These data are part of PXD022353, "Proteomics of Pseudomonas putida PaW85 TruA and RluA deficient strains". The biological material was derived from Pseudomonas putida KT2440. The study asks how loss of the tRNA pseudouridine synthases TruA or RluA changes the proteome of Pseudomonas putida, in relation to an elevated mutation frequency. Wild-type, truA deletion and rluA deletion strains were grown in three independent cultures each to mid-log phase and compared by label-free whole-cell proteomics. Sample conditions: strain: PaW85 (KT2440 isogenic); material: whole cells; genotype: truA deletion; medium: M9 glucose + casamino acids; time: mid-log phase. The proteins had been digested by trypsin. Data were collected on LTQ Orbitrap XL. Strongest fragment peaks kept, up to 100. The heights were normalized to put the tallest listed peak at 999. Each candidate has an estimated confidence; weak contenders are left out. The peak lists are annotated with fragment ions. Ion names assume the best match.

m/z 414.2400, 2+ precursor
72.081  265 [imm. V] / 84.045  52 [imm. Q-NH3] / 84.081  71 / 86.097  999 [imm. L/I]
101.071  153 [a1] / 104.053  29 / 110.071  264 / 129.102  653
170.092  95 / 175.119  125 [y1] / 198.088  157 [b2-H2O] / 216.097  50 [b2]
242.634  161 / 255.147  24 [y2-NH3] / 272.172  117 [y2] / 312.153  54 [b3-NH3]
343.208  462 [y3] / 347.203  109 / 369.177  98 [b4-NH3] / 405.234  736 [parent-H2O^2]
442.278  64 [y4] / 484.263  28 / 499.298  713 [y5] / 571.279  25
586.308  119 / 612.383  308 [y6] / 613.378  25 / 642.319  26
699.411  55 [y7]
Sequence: QSLGVAPR
How sure: secure, 99%
Theoretical neutral mass: 826.4661 Da
Backbone bonds with an ion: 7 of 7
Species: Pseudomonas putida
Measured neutral mass: 826.465 Da
Probably mixed in: ARVEDALHATR (3+, m/z 413.56): 347.203 (y3); 484.263 (y4); 571.279 (b5); 642.319 (b6)